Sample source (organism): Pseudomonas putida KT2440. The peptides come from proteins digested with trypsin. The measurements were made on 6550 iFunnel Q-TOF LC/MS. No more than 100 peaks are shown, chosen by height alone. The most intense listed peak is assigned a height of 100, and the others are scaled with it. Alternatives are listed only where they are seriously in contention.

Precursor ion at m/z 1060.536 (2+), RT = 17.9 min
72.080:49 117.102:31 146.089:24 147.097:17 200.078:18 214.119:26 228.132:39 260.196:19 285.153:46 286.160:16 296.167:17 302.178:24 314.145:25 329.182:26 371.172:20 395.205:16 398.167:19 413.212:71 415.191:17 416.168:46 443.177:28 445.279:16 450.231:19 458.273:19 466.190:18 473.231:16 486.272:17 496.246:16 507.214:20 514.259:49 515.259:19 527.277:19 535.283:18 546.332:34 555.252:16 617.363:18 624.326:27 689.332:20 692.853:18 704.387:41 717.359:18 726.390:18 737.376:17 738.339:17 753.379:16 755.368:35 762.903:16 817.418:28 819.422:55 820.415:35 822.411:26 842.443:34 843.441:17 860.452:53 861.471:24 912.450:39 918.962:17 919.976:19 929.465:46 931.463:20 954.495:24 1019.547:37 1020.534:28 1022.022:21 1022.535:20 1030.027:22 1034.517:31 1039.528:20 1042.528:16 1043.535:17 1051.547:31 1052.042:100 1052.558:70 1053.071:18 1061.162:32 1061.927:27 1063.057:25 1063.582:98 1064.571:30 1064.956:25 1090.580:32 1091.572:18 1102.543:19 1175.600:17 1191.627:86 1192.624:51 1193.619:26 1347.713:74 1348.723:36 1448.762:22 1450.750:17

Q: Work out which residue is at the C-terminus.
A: It is lysine (K).

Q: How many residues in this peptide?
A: Peptide length = 22 residues.

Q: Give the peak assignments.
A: 260.196 = y2 +LK, 445.279 = y4 +GQ, 546.332 = y5 +T, 617.363 = y6 +A, 704.387 = y7 +S, 819.422 = y8 +D, 1019.547 = y10 +SI, 1090.580 = y11 +A, 1191.627 = y12 +T, 1347.713 = y14 +GV, 1448.762 = y15 +T, 214.119 = b2 +VN, 285.153 = b3 +A, 413.212 = b4 +Q, 514.259 = b5 +T, 929.465 = b10, 395.205 = b4-H2O, 496.246 = b5-H2O, 755.368 = b8-H2O, 912.450 = b10-NH3, 1051.547 = precursor-H2O^2+, 1052.042 = precursor-NH3^2+, 314.145 = internal NAQ, 329.182 = internal GVTA, 415.191 = internal NAQT, 72.080 = immonium V, 515.259 = b5 iso1, 1192.624 = y12 iso1, 1193.619 = y12 iso2, 1348.723 = y14 iso1

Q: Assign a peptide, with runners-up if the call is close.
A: VNAQTGTTGVTASIDSATGQLK 99%

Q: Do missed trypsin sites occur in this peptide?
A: Zero.

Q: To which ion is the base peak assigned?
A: It is precursor-NH3^2+ at m/z 1052.042: the whole peptide after loss of ammonia.